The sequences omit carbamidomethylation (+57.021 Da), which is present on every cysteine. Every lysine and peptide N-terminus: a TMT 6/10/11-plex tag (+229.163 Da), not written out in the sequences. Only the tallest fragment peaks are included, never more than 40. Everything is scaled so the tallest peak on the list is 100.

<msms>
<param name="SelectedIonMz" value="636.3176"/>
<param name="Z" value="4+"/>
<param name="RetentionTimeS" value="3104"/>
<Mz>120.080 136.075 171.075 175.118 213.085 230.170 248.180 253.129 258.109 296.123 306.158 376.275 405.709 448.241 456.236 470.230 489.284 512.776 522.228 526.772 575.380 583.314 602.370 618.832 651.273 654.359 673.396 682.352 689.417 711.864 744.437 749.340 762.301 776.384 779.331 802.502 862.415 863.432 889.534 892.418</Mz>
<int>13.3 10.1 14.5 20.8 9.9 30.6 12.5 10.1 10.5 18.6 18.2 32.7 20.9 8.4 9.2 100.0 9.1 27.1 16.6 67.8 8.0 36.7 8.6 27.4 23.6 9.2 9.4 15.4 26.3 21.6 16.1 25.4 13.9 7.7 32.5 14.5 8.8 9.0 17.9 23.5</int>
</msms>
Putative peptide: SMPHQEILAADEVLQESEMR (prob. 99%)
Bond coverage: 15 of 19
Protein match: Zinc finger protein 148 (ZNF148, Q9UQR1)
Position in protein: 51-70
Taxon: Homo sapiens
Peak assignments: 175.12 (y1) | 230.17 (tag ion) | 258.11 (int. QE) | 306.16 (y2) | 405.71 (b5(2+)) | 448.24 (b2) | 470.23 (b6(2+)) | 522.23 (y4) | 526.77 (b7(2+)) | 583.31 (b8(2+)) | 618.83 (b9(2+)) | 651.27 (y5) | 654.36 (a4) | 682.35 (b4) | 711.86 (b11(2+)) | 762.30 (y6-NH3) | 776.38 (b12(2+)) | 779.33 (y6) | 892.42 (y7)

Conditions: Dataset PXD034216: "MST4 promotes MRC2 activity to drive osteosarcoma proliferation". Origin (species): Homo sapiens. Conditions of this sample: strain: SaOS-2; material: osteosarcoma cells; tmt mix: MST4 overexpression and empty vector control, three replicates each. The peptides come from proteins digested with trypsin. The instrument in this experiment was Orbitrap Fusion; ions were fragmented by HCD.